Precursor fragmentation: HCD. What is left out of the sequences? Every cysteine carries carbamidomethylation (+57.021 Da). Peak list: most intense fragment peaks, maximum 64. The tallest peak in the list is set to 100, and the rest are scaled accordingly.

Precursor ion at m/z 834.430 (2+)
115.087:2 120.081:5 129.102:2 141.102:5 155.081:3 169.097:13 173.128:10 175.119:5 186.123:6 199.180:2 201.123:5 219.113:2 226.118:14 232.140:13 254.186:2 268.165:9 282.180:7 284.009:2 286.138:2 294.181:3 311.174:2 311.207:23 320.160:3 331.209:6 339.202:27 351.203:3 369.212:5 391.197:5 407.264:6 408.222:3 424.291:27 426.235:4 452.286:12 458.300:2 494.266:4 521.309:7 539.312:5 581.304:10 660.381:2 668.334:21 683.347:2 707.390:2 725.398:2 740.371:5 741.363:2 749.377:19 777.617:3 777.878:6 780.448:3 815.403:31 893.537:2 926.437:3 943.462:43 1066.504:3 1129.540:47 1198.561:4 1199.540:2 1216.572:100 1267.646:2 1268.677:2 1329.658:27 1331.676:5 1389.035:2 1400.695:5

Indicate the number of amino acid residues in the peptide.
It has 15 residues.

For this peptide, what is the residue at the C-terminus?
The residue is arginine (R).

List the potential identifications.
LGPALSWQFSSYVGR
Match confidence: near certain

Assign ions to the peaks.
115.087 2 ?
120.081 5 imm(F)
129.102 2 ?
141.102 5 int(PA-CO)
155.081 3 int(GP)
169.097 13 int(PA)
173.128 10 int(LS-CO)
175.119 5 y1+
186.123 6 ?
199.180 2 ?
201.123 5 int(LS)
219.113 2 ?
226.118 14 int(GPA)
232.140 13 y2+
254.186 2 ?
268.165 9 b3+
282.180 7 int(PAL)
284.009 2 ?
286.138 2 ?
294.181 3 ?
311.174 2 ?
311.207 23 a4+
320.160 3 int(YVG)
331.209 6 y3+
339.202 27 b4+
351.203 3 ?
369.212 5 int(PALS)
391.197 5 ?
407.264 6 ?
408.222 3 ?
424.291 27 a5+
426.235 4 ?
452.286 12 b5+
458.300 2 ?
494.266 4 y4+
521.309 7 b6-H2O+
539.312 5 ?
581.304 10 y5+
660.381 2 ?
668.334 21 y6+
683.347 2 int(PALSWQ)
707.390 2 b7-H2O+
725.398 2 b7+
740.371 5 y13-H2O++
741.363 2 ?
749.377 19 y13++
777.617 3 ?
777.878 6 ?
780.448 3 ?
815.403 31 y7+
893.537 2 ?
926.437 3 y8-NH3+
943.462 43 y8+
1066.504 3 ?
1129.540 47 y9+
1198.561 4 y10-H2O+
1199.540 2 y10-NH3+
1216.572 100 y10+
1267.646 2 ?
1268.677 2 ?
1329.658 27 y11+
1331.676 5 ?
1389.035 2 ?
1400.695 5 y12+

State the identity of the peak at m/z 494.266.
The peak at m/z 494.266 is y4+: the last 4 residues (YVGR), charge 1+.

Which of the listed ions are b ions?
b3, b4, b5 and b7.

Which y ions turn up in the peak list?
y1, y2, y3, y4, y5, y6, y7, y8, y9, y10, y11, y12 and y13.

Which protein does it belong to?
Signal transducer and activator of transcription 2 (STAT2, P52630), residues 496 to 510.